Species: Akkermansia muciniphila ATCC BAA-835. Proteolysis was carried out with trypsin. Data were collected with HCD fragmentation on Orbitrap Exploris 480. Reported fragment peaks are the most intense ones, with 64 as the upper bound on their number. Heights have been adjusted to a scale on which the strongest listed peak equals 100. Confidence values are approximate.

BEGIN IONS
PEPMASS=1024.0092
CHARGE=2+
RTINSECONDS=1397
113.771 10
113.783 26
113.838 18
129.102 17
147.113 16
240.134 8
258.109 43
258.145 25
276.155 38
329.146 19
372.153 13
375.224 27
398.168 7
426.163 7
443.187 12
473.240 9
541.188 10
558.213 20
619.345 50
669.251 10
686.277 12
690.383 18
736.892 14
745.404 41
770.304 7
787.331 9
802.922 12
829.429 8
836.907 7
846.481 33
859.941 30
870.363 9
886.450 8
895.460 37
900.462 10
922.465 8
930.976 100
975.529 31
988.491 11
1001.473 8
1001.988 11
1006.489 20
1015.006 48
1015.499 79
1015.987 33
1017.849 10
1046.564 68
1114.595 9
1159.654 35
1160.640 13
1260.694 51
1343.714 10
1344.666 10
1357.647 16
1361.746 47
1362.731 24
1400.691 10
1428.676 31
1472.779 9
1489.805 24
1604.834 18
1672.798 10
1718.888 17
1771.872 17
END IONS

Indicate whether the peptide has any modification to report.
No, none to report.

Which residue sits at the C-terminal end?
Lysine (K)

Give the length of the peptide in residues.
19 amino acid residues.

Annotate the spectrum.
147.113 = y1+, 276.155 = y2+, 375.224 = y3+, 619.345 = y5+, 690.383 = y6+, 846.481 = y7+, 975.529 = y8+, 1046.564 = y9+, 1159.654 = y10+, 1260.694 = y11+, 1361.746 = y12+, 1489.805 = y13+, 745.404 = y13++, 1604.834 = y14+, 802.922 = y14++, 1718.888 = y15+, 859.941 = y15++, 895.460 = y16++, 930.976 = y17++, 988.491 = y18++, 258.109 = b3+, 329.146 = b4+, 443.187 = b5+, 558.213 = b6+, 686.277 = b7+, 787.331 = b8+, 1357.647 = b13+, 1428.676 = b14+, 1672.798 = b16+, 836.907 = b16++, 1771.872 = b17+, 886.450 = b17++, 129.102 = y1-H2O+, 258.145 = y2-H2O+, 1472.779 = y13-NH3+, 736.892 = y13-NH3++, 922.465 = y17-NH3++, 426.163 = b5-NH3+, 541.188 = b6-NH3+, 669.251 = b7-NH3+, 770.304 = b8-NH3+, 870.363 = b9-H2O+, 1015.006 = prec-H2O++, 1015.499 = prec-NH3++, 372.153 = int(DAAN), 473.240 = int(PFVE)

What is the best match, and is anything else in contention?
ADAANDQTTLAERAPFVEK
Posterior probability: 0.99

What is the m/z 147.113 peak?
mz=147.113; ion=y1+; description=the last residue (K), charge 1+

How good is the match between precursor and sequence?
The deviation from the calculated m/z of 1024.0082 is +1.0 ppm.

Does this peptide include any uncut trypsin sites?
It contains 1, located after R13.